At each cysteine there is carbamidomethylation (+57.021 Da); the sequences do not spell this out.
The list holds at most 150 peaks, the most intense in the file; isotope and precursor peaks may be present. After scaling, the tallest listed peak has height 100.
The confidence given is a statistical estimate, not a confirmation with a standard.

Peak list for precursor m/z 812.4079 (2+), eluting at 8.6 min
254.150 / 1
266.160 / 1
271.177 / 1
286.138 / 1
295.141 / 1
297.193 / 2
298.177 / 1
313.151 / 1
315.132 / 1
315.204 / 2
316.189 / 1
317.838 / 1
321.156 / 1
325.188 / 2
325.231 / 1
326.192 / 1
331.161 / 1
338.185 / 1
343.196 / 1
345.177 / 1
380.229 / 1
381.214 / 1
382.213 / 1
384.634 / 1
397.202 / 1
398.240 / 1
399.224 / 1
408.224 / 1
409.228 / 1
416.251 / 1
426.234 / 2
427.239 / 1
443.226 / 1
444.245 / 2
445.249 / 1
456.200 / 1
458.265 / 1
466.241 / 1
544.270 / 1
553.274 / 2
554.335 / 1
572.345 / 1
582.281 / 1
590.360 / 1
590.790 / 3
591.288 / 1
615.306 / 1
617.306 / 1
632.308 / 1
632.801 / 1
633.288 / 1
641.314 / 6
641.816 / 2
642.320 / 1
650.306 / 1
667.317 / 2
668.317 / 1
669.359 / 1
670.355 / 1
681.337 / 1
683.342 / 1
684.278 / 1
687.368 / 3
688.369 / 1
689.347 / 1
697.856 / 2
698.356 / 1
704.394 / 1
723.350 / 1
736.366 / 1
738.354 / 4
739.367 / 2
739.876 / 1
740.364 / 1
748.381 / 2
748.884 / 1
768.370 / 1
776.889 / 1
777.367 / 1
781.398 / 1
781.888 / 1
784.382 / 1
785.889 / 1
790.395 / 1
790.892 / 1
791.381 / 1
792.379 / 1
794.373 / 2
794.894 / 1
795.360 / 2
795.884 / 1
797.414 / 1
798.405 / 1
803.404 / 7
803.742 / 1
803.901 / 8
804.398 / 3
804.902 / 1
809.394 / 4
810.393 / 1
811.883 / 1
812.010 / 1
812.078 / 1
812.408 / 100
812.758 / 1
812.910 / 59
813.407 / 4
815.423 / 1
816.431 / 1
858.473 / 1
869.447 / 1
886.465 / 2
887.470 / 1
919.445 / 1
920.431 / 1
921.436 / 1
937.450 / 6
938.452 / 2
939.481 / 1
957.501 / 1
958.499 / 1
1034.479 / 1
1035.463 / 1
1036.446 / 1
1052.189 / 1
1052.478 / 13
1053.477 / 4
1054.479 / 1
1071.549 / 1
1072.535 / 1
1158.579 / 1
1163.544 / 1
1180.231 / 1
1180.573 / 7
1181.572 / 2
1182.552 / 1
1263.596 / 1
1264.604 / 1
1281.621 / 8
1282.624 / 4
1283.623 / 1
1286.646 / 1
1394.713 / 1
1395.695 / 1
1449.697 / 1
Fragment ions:
338.19	y2 +YR
466.24	y3 +Q
553.27	y4 +S
667.32	y5 +N
738.35	y6 +A
809.39	y7 +A
937.45	y8 +Q
1052.48	y9 +D
1180.57	y10 +K
590.79	y10²⁺
1281.62	y11 +T
641.31	y11²⁺
1394.71	y12 +I
697.86	y12²⁺
748.38	y13²⁺ +T
776.89	y14²⁺ +G
343.20	b4
444.25	b5 +T
572.35	b6 +K
687.37	b7 +D
815.42	b8 +Q
886.47	b9 +A
957.50	b10 +A
1071.55	b11 +N
1158.58	b12 +S
1286.65	b13 +Q
1449.70	b14 +Y
321.16	y2-NH3
791.38	y7-H2O
919.45	y8-H2O
920.43	y8-NH3
1163.54	y10-NH3
582.28	y10-NH3²⁺
1264.60	y11-NH3
632.31	y11-H2O²⁺
632.80	y11-NH3²⁺
689.35	y12-NH3²⁺
325.19	b4-H2O
426.23	b5-H2O
554.34	b6-H2O
669.36	b7-H2O
797.41	b8-H2O
798.41	b8-NH3
315.20	a4
416.25	a5
858.47	a9
803.40	p-H2O²⁺
803.90	p-NH3²⁺
812.41	p²⁺
298.18	internal TIT-H2O
315.13	internal DQA
316.19	internal TIT
345.18	internal TKD
443.23	internal KDQA
458.27	internal ITKD
326.19	b4-H2O M+1
427.24	b5-H2O M+1
445.25	b5 M+1
591.29	y10²⁺ M+1
641.82	y11²⁺ M+1
642.32	y11²⁺ M+2
668.32	y5 M+1
688.37	b7 M+1
698.36	y12²⁺ M+1
748.88	y13²⁺ M+1
792.38	y7-H2O M+1
804.40	p-NH3²⁺ M+1
804.90	p-NH3²⁺ M+2
810.39	y7 M+1
812.91	p²⁺ M+1
813.41	p²⁺ M+2
816.43	b8 M+1
887.47	b9 M+1
921.44	y8-NH3 M+1
938.45	y8 M+1
958.50	b10 M+1
1053.48	y9 M+1
1054.48	y9 M+2
1181.57	y10 M+1
1282.62	y11 M+1
1283.62	y11 M+2
Matches:
#1 AGTITKDQAANSQYR [99%]
Modifications: none; Molecular formula: C67H110N22O25; Mass error: -0.0 ppm; Share of listed intensity explained: 91%; Backbone bonds with an ion: 14 of 14; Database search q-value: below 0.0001; Taxon: Myxococcus xanthus; Order not fixed by the main ion series: none

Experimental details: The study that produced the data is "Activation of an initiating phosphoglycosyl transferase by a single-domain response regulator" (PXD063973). Sample from Myxococcus xanthus DK 1622. Recorded for this sample: strain: DK1622 background; material: cells. Protein digestion was performed with trypsin. Setup: Orbitrap Exploris 480, HCD.